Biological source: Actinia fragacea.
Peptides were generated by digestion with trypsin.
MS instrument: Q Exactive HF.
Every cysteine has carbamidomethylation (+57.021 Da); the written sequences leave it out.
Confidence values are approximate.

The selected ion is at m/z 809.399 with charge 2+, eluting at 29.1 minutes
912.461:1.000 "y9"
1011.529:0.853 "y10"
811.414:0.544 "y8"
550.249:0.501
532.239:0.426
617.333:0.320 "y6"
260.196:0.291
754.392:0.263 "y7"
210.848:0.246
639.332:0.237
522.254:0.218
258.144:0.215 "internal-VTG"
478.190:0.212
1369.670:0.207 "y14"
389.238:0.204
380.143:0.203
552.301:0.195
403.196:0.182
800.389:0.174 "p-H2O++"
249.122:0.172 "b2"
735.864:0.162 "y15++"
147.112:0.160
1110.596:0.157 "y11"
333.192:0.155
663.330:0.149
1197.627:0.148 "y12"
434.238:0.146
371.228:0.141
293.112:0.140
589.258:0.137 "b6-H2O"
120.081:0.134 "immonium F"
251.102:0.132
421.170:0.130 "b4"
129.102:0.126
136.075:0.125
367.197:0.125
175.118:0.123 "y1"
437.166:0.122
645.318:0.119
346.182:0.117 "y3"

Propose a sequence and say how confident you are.
FTGDSVVTGHGTINGR (prob. 99%)

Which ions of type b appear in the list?
b2 and b4.

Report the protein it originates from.
Propionyl-CoA carboxylase beta chain, mitochondrial (LOC116286817, A0A6P8H929, Actinia tenebrosa), residues 110 to 125.

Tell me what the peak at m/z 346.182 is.
The ion y3 gives the peak at m/z 346.182; it corresponds to the last 3 residues (NGR), charge 1+.